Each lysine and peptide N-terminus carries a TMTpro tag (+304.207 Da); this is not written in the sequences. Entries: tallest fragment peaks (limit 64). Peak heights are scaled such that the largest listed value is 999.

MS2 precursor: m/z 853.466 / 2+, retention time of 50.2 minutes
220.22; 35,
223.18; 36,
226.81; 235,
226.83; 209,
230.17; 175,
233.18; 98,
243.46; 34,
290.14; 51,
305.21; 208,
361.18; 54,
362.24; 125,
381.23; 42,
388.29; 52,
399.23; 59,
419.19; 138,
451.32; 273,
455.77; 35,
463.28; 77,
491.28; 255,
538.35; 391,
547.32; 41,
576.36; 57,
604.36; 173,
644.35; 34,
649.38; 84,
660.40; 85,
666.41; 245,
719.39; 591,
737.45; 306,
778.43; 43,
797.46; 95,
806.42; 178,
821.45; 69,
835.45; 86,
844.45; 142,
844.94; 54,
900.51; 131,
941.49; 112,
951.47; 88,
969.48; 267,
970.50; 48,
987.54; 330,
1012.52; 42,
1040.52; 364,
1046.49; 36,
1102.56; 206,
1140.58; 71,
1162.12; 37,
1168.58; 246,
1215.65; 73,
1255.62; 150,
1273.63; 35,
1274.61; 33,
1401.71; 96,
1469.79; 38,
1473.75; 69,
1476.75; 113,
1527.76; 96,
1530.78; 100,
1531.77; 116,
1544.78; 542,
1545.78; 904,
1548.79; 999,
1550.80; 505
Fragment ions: 305.21: cleaved tag | 362.24: b1 | 451.32: y1 | 463.28: a2 | 491.28: b2 | 538.35: y2 | 576.36: a3 | 604.36: b3 | 649.38: y3-17 | 666.41: y3 | 719.39: b4 | 737.45: y4 | 778.43: a5 | 806.42: b5 | 900.51: y5 | 941.49: a6 | 951.47: b6-18 | 969.48: b6 | 987.54: y6 | 1012.52: a7 | 1040.52: b7 | 1102.56: y7 | 1140.58: a8 | 1168.58: b8 | 1215.65: y8 | 1255.62: b9
Interpretation: GEIDSYAQSK (prob. 99%)
Elemental formula: C62[13C]14H122N14[15N]4O25
Calculated mass: 1704.9180 Da
Cleavages seen: 9 of 9
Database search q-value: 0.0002
Stretches of unproven order: none

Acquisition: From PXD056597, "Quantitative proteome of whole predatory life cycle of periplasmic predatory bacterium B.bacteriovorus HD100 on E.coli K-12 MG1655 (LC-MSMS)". This one is from Bdellovibrio bacteriovorus HD100. Experimental condition: strain: HD100 and K-12 MG1655; material: cell pellet; genotype: wild type; medium: Ca/HEPES buffer. Digestion enzyme: trypsin. Mass spectrometer: Orbitrap Fusion Lumos.